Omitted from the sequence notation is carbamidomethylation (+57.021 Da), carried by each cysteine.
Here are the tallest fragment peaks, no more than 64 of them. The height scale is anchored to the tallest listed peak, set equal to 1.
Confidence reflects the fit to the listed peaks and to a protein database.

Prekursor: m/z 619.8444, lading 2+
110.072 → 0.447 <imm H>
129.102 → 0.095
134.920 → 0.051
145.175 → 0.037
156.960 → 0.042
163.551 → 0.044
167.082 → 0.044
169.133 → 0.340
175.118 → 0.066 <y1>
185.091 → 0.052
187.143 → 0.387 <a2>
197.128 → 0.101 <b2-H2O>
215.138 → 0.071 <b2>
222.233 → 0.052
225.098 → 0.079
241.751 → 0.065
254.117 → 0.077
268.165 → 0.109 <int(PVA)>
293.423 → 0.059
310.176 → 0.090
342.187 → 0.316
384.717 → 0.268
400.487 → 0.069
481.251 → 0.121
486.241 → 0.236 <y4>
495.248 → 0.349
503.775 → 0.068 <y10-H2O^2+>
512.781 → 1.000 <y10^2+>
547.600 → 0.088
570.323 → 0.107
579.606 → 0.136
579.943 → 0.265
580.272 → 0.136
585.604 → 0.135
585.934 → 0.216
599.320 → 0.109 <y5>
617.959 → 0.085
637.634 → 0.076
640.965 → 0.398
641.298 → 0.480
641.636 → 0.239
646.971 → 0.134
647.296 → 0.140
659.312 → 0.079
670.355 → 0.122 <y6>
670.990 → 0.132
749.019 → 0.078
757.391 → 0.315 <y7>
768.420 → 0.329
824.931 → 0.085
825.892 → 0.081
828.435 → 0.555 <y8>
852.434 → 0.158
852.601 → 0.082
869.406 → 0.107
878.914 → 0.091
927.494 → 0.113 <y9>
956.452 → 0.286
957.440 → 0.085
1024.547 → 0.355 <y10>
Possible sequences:
1. TLPVASALSSHR, probability 0.99
Modifications: none; Molecular formula: C53H91N17O17; Calculated monoisotopic mass: 1237.6779 Da; Mass error: -2.9 ppm; Bond coverage: 8 of 11; From protein: Transcription cofactor vestigial-like protein 4 (VGLL4, Q14135); Residues: 34-45; Taxon: Homo sapiens; Residues whose order the peaks leave open: T1-L2, S9-H11

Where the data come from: The origin of the sample is Homo sapiens. Fragmentation was carried out by HCD.